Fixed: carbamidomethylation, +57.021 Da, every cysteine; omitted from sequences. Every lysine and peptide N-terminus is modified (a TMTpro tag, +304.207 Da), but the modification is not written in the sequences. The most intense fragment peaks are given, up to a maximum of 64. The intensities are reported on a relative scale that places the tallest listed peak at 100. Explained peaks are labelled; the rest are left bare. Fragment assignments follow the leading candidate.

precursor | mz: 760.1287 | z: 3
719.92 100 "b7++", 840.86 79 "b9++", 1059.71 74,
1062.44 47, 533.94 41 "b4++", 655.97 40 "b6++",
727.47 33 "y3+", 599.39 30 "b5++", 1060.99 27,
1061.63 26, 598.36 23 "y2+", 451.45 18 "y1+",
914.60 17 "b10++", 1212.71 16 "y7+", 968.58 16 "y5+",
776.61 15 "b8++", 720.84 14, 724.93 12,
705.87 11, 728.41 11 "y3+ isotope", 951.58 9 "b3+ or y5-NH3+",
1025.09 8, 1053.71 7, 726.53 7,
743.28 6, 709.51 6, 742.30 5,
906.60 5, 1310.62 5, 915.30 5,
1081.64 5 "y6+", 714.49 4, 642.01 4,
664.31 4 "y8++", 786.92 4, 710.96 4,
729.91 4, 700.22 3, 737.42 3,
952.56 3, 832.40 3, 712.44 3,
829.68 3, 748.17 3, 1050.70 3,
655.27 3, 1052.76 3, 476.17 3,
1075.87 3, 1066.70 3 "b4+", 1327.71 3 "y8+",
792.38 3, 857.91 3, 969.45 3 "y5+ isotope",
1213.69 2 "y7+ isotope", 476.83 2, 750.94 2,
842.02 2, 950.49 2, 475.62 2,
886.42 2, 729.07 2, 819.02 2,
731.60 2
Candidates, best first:
1) KTIDMLQIEFK (0.99)
Formula: C86[13C]21H179N17[15N]6O27S
Error: +2.4 ppm
Share of listed intensity explained: 57%
Cleavages seen: 8 of 10
Residues whose order the peaks leave open: K1-I3

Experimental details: The specimen is from Mus musculus. Half retinas extracted in methanol:acetonitrile:water, protein pellets resolubilized, reduced, alkylated, trypsin digested, C18 cleaned, TMTpro 16-plex labelled with pooled carrier; nanoLC 180 min on Orbitrap Eclipse with FAIMS, SPS MS3 real-time search, positive mode. Sample conditions: material: retina; mixed conditions: nine mouse strains at 4, 12 and 18 months, both sexes, plus pooled carrier channel. The peptides come from proteins digested with trypsin. How were the spectra acquired? On Orbitrap Eclipse, using CID. Low-resolution MS/MS; allow 0.5 m/z on fragment masses.